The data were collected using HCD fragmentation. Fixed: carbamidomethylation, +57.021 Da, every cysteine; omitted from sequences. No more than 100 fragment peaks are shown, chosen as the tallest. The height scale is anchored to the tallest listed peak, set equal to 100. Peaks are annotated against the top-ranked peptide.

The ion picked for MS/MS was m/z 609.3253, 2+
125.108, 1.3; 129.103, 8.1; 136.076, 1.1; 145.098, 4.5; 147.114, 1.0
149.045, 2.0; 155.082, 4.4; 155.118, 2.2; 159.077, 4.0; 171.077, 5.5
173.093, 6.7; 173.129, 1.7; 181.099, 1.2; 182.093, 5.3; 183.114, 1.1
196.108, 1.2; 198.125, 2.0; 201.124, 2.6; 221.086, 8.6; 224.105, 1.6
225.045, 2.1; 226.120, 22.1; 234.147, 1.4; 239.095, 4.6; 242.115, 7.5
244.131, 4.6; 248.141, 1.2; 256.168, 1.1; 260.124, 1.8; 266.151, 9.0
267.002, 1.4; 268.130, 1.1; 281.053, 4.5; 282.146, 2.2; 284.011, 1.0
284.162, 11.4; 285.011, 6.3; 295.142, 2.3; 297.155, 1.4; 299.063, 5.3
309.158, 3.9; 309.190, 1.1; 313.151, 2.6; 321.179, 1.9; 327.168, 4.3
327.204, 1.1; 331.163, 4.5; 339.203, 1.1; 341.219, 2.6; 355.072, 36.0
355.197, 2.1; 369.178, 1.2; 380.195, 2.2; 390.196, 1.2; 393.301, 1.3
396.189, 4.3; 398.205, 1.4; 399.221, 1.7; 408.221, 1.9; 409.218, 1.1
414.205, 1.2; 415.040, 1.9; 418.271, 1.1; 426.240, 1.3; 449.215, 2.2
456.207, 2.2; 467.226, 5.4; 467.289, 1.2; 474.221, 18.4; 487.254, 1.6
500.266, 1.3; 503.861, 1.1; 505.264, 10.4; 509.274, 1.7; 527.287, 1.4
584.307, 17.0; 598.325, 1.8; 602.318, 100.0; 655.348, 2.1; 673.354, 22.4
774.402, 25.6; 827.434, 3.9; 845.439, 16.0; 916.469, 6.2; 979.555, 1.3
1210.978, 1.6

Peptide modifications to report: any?
None.

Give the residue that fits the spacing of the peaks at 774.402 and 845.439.
Observed 71.037, residue mass 71.037, matched to alanine (A).

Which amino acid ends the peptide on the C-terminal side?
Lysine, K.

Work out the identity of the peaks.
147.11 [y1 +K] | 234.15 [y2 +S] | 321.18 [y3 +S] | 505.26 [y5 +PS] | 602.32 [y6 +P] | 673.35 [y7 +A] | 774.40 [y8 +T] | 845.44 [y9 +A] | 916.47 [y10 +A] | 201.12 [b2 +LS] | 129.10 [y1-H2O] | 390.20 [y4-H2O] | 487.25 [y5-H2O] | 584.31 [y6-H2O] | 655.35 [y7-H2O] | 827.43 [y9-H2O] | 500.27 [y11-H2O++] | 183.11 [b2-H2O] | 284.16 [b3-H2O] | 355.20 [b4-H2O] | 426.24 [b5-H2O] | 527.29 [b6-H2O] | 598.33 [b7-H2O] | 173.13 [a2] | 145.10 [internal TA-CO] | 155.08 [internal TA-H2O] | 173.09 [internal TA] | 226.12 [internal TAA-H2O] | 242.12 [internal STA-H2O] | 244.13 [internal TAA] | 260.12 [internal STA] | 266.15 [internal APP] | 282.15 [internal PPS] | 331.16 [internal STAA] | 369.18 [internal PPSS]

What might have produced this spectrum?
LSTAATAPPSSSK
Assignment confidence: high